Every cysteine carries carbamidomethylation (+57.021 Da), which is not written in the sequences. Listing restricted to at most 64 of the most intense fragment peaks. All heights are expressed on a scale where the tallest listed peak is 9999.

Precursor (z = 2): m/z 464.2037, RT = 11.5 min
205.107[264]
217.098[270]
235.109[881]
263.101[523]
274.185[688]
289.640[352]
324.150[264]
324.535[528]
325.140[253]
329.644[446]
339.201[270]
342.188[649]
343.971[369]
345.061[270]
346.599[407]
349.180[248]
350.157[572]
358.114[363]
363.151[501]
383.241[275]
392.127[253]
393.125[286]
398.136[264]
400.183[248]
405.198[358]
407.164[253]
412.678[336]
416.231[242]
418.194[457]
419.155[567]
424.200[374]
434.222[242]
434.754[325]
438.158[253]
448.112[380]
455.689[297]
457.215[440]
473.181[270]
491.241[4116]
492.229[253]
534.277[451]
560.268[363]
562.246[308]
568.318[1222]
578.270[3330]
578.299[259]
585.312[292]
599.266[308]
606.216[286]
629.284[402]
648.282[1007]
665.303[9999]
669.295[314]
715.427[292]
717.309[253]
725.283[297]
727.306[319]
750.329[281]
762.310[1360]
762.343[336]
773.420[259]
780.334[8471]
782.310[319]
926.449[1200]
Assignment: FDSSGCVR
Confidence: very high, 99%
Modified residues: only the fixed ones
Molecular formula: C37H58N12O14S
Share of listed intensity explained: 64%
Cleavages seen: 6 of 7
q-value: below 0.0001
From protein: Peptidoglycan-binding protein, hypothetical (BruAb1_0779, Q57DY7)
Position in protein: 347-354
Organism: Brucella abortus
Measured neutral mass: 926.393 Da
Order not fixed by the main ion series: V7-R8
Identified fragments: 235.109: a2, 263.101: b2, 274.185: y2, 289.640: y5^2+, 324.150: y6-18^2+, 419.155: b4-18, 434.222: y3, 455.689: p-17^2+, 491.241: y4, 560.268: y5-18, 578.270: y5, 648.282: y6-17, 665.303: y6, 762.310: y7-18, 780.334: y7

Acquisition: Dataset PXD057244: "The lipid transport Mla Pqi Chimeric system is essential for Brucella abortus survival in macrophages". The sample is from Brucella abortus. Cells lysed with DDM buffer and sonicated; avidin blocking; MpcA-StrepTag affinity purification on MagStrep XT beads; FASP tryptic digestion; LC-MS/MS on a timsTOF Pro. Recorded for this sample: material: cell lysate; extract: Strep-tag affinity pull-down of MpcA (MagStrep XT beads). The proteins were cleaved with trypsin. The instrument in this experiment was timsTOF Pro.